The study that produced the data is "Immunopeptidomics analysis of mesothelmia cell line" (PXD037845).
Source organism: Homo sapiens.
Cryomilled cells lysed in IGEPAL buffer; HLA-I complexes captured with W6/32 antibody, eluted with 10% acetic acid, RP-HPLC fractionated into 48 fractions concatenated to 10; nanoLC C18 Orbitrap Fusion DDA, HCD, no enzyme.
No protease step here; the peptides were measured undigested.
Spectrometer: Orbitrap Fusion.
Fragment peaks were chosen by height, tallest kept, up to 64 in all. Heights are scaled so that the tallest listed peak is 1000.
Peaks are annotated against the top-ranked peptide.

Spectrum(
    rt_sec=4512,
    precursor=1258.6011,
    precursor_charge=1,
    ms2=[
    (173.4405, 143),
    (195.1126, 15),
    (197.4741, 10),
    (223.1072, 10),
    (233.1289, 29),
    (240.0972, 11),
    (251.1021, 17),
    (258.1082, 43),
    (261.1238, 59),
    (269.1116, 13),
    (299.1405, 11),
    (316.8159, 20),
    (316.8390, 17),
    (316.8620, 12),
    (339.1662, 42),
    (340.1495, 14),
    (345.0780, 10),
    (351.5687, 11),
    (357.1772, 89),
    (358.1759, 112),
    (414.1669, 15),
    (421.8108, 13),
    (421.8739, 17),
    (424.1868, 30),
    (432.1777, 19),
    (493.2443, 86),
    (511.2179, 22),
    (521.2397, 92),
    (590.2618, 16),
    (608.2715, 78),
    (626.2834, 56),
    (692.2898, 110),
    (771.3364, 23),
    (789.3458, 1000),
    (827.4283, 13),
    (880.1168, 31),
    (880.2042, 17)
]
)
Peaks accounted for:
mz,ion
789.35,y6
358.18,internal-PPY
692.29,y5
521.24,internal-PPYY
357.18,b3
608.27,internal-PPYYS
261.12,internal-PY
258.11,b2
424.19,internal-PYY
233.13,internal-PY-CO
771.34,y6-H2O
511.22,internal-PYYS
432.18,y3
251.10,y2-H2O
414.17,y3-H2O
195.11,internal-PP
827.43,b7
269.11,y2
Possible identities:
#1 QEVIPPYYSY [0.98]
Modifications: none
Elemental formula: C61H83N11O18
Intensity explained: 76%
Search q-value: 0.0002
Protein match: Tyrosyl-DNA phosphodiesterase 2 (TDP2, O95551)
Precursor neutral mass: 1257.594 Da